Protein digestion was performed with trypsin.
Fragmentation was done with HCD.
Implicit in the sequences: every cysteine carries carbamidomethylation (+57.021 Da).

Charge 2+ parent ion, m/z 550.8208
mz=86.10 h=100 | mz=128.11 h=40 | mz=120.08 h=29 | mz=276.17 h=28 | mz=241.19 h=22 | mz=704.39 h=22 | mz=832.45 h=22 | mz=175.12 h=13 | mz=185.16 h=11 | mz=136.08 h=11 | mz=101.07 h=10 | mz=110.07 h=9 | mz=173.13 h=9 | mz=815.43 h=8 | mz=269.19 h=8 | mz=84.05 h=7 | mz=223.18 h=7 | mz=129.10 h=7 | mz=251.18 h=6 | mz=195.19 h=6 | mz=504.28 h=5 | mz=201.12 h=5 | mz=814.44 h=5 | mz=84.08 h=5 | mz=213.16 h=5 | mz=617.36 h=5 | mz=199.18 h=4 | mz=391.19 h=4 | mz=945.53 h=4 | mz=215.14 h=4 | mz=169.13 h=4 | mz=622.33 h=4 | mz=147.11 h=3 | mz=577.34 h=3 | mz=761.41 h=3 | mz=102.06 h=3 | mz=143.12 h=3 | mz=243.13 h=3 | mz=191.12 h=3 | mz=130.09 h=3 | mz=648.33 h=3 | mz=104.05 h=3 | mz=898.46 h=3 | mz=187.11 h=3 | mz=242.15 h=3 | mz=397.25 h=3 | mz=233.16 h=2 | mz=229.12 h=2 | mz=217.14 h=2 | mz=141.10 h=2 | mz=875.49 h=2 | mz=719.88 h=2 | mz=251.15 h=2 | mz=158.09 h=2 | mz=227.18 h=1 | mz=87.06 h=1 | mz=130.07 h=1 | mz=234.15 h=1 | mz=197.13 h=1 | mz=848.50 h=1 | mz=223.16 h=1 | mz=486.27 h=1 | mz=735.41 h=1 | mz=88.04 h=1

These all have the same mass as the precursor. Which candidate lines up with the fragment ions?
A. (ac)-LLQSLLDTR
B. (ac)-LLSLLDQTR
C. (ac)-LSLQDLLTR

(A)

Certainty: secure, 99%
Peaks accounted for: 175.12 [y1]; 276.17 [y2]; 391.19 [y3]; 504.28 [y4]; 617.36 [y5]; 704.39 [y6]; 832.45 [y7]; 945.53 [y8]; 269.19 [b2]; 397.25 [b3]; 158.09 [y1-NH3]; 486.27 [y4-H2O]; 814.44 [y7-H2O]; 251.18 [b2-H2O]; 128.11 [a1]; 241.19 [a2]; 173.13 [int(SL-CO)]; 199.18 [int(LL-CO)]; 201.12 [int(SL)]; 227.18 [int(LL)]; 229.12 [int(LD)]; 242.15 [int(LQ)]; 84.05 [imm. Q-NH3]; 86.10 [imm. L/I]; 88.04 [imm. D]; 101.07 [imm. Q]